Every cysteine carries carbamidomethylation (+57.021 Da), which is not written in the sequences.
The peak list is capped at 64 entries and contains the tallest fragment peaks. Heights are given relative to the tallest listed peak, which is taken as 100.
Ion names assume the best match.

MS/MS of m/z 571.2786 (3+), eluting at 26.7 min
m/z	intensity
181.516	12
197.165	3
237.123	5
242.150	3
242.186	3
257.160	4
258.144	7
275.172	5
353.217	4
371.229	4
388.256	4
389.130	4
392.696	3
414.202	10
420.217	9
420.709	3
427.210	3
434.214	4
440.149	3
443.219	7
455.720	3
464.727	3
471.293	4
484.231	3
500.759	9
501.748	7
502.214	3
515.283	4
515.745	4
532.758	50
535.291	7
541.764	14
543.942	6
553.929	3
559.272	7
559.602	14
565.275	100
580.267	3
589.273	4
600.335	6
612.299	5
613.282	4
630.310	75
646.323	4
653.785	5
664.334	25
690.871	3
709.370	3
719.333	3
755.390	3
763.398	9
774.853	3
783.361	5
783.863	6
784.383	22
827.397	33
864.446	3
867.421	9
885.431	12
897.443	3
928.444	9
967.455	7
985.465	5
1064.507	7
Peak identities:
- 275.172: y2+
- 388.256: y3+
- 535.291: y4+
- 664.334: y5+
- 827.397: y6+
- 414.202: y6++
- 928.444: y7+
- 464.727: y7++
- 985.465: y8+
- 541.764: y9++
- 242.186: b2+
- 371.229: b3+
- 515.283: b5+
- 258.144: b5++
- 630.310: b6+
- 784.383: b8+
- 392.696: b8++
- 885.431: b9+
- 443.219: b9++
- 589.273: b11++
- 719.333: b13++
- 783.361: b14++
- 257.160: y2-H2O+
- 471.293: y4-CH4SO+
- 600.335: y5-CH4SO+
- 646.323: y5-H2O+
- 763.398: y6-CH4SO+
- 864.446: y7-CH4SO+
- 455.720: y7-H2O++
- 967.455: y8-H2O+
- 484.231: y8-H2O++
- 1064.507: y9-H2O+
- 532.758: y9-H2O++
- 353.217: b3-H2O+
- 612.299: b6-H2O+
- 613.282: b6-NH3+
- 867.421: b9-H2O+
- 434.214: b9-H2O++
- 515.745: b10-H2O++
- 580.267: b11-H2O++
- 653.785: b12-H2O++
- 774.853: b14-NH3++
- 565.275: precursor-H2O+++
- 242.150: internal IQ
- 389.130: internal EGSD
- 440.149: internal YEM[Oxidation]
- 783.863: b14++ iso1
Call: KLEGSDPGTYEM[Oxidation]IQK (99%)
Bond coverage: 12 of 14
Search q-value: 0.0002
Observed mass: 1710.814 Da
Residues the ladder does not order: K1-L2, G4-S5

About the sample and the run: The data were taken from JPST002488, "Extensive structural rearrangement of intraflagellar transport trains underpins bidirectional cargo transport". organism=Chlamydomonas reinhardtii. Sample conditions: strain: CC-4422 (dhc1b-3, mt+); genotype: dhc1b-3 temperature-sensitive dynein-2 heavy chain mutant; material: cilia; treatment: 34 °C for 10 hours, in situ DSSO cross-linking; medium: Tris-acetate-phosphate (TAP); extract: DSSO cross-linked peptides, size exclusion chromatography fraction; fraction: SEC C4. The proteins underwent trypsin digestion. The measurements were made on Orbitrap Eclipse.